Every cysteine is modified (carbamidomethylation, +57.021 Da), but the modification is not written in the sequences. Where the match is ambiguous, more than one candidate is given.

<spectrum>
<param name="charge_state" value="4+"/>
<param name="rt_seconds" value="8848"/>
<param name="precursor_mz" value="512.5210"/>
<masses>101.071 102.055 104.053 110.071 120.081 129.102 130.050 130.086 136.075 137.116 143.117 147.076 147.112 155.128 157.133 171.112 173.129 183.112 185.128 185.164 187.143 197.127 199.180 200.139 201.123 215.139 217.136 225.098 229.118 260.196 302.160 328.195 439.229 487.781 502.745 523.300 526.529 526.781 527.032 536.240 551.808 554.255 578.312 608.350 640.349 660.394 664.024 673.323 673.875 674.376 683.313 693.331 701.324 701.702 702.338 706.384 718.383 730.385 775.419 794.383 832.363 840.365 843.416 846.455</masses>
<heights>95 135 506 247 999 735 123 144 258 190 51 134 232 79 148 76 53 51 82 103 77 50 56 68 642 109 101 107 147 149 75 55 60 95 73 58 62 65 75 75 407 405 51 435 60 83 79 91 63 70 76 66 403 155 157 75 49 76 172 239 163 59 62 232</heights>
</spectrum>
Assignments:
y(1)+ +K: 147.112
y(2)+ +L: 260.196
y(3)++ +I: 187.143
y(6)+ +GET: 660.394
y(7)+ +D: 775.419
y(8)+ +A: 846.455
y(9)++ +K: 487.781
y(10)++ +A: 523.300
y(11)++ +G: 551.808
y(12)++ +L: 608.350
y(13)++ +M: 673.875
b(2)+ +HS: 225.098
b(4)+ +TL: 439.229
b(5)+ +D: 554.255
b(6)+ +F: 701.324
b(7)+ +M: 832.363
y(1)-H2O+: 129.102
y(1)-NH3+: 130.086
b(5)-H2O+: 536.240
b(6)-H2O+: 683.313
int(LG-CO): 143.117
int(LG): 171.112
int(TL-H2O): 197.127
int(AK): 200.139
int(LD-CO): 201.123
int(TL): 215.139
int(LD): 229.118
int(GAKA): 328.195
immonium E: 102.055
immonium M: 104.053
immonium H: 110.071
immonium F: 120.081
y(13)++ iso1: 674.376
Peptide call: HSTLDFMLGAKADGETILK
Probability correct: 99%
Modified residues: none
Formula: C90H147N23O29S
Share of listed intensity explained: 71%
Bonds covered: 14 of 18
Neutral mass: 2046.055 Da
Order not fixed by the main ion series: H1-S2, T3-L4, G14-T16

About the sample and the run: Taxonomy: Homo sapiens. The peptides come from proteins digested with trypsin. Fragment ions were generated by HCD.